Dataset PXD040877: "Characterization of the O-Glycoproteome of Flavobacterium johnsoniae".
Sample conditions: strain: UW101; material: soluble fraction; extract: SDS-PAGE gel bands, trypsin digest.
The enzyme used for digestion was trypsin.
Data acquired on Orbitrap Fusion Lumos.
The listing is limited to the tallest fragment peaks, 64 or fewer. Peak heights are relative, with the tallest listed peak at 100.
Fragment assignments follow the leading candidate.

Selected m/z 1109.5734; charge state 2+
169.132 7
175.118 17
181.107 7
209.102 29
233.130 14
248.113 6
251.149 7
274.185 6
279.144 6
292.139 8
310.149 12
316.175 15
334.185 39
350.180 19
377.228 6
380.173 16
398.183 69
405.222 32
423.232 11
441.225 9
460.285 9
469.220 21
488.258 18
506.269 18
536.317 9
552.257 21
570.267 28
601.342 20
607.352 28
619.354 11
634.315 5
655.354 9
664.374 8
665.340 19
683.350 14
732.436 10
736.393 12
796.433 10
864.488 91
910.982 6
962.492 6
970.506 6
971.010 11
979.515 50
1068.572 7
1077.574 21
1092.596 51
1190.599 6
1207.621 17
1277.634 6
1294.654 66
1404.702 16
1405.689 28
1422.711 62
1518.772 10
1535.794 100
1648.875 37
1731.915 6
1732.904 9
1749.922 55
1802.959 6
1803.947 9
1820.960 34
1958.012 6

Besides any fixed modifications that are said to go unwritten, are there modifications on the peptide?
Yes. On the peptide: oxidation on M1.

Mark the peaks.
[(175.118, "y(1)"), (181.107, "internal HA-CO"), (209.102, "internal HA"), (233.130, "a(2)"), (251.149, "internal IH"), (274.185, "y(2)"), (292.139, "internal HAT-H2O"), (310.149, "internal HAT"), (334.185, "b(3)-CH4SO"), (380.173, "b(3)-H2O"), (398.183, "b(3)"), (405.222, "b(4)-CH4SO"), (423.232, "internal IHAT"), (441.225, "a(4)"), (460.285, "y(4)"), (469.220, "b(4)"), (506.269, "b(9)++"), (552.257, "b(5)-H2O"), (570.267, "b(5)"), (607.352, "y(5)"), (619.354, "b(6)-CH4SO"), (655.354, "a(6)"), (665.340, "b(6)-H2O"), (683.350, "b(6)"), (732.436, "b(7)-CH4SO"), (736.393, "y(6)"), (796.433, "b(7)"), (864.488, "y(7)"), (910.982, "y(16)++"), (962.492, "y(8)-NH3"), (970.506, "y(17)-H2O++"), (971.010, "y(17)-H2O++ isotope"), (979.515, "y(8)"), (1077.574, "precursor-CH4SO++"), (1092.596, "y(9)"), (1190.599, "y(10)-NH3"), (1207.621, "y(10)"), (1277.634, "y(11)-NH3"), (1294.654, "y(11)"), (1404.702, "y(12)-H2O"), (1405.689, "y(12)-NH3"), (1422.711, "y(12)"), (1518.772, "y(13)-NH3"), (1535.794, "y(13)"), (1648.875, "y(14)"), (1731.915, "y(15)-H2O"), (1732.904, "y(15)-NH3"), (1749.922, "y(15)"), (1802.959, "y(16)-H2O"), (1803.947, "y(16)-NH3"), (1820.960, "y(16)"), (1958.012, "y(17)")]

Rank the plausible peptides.
M[Oxidation]IHATILQSDLDKEFSVVR
Match confidence: 99%
Other contenders: none found

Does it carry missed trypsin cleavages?
Uncut after K13; total 1.